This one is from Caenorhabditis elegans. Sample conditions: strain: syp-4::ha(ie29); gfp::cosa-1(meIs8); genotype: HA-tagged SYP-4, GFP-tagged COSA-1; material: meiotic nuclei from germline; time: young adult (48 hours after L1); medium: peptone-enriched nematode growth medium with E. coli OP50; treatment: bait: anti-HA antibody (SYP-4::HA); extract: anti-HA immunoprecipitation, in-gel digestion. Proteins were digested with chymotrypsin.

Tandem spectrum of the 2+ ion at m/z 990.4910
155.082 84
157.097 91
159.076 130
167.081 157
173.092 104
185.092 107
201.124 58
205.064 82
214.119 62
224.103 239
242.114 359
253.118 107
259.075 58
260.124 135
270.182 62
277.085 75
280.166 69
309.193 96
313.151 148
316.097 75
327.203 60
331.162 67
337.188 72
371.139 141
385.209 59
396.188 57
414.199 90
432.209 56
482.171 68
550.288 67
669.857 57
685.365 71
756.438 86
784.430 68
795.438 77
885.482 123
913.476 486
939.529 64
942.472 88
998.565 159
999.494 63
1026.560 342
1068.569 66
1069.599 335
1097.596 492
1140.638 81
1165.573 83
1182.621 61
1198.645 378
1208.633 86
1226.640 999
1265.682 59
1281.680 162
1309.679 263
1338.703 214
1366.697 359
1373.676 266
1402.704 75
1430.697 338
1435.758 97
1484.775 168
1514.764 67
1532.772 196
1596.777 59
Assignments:
253.118	y2
550.288	y5
159.076	b2
260.124	b3
331.162	b4
432.209	b5
685.365	b7
784.430	b8
913.476	b9
1026.560	b10
1097.596	b11
1226.640	b12
1373.676	b13
1430.697	b14
1484.775	y14-CH4SO
242.114	b3-H2O
313.151	b4-H2O
414.199	b5-H2O
1208.633	b12-H2O
1309.679	b13-CH4SO
1366.697	b14-CH4SO
1596.777	b16-H2O
756.438	a8
885.482	a9
998.565	a10
1069.599	a11
1198.645	a12
1402.704	a14
155.082	int GP
157.097	int PS-CO
167.081	int PS-H2O
173.092	int AT
185.092	int PS
201.124	int SI
205.064	int M(+15.99)G
259.075	int EM(+15.99)-H2O
277.085	int EM(+15.99)
385.209	int PSIS
Candidates, best first:
1) SATATPRVELAEM(+15.99)GPSISF: 0.99
Mods: oxidation on M13; Theoretical neutral mass: 1978.9670 Da; Precursor error: +0.2 ppm; Species: Caenorhabditis elegans; Termini: one end was not made by the enzyme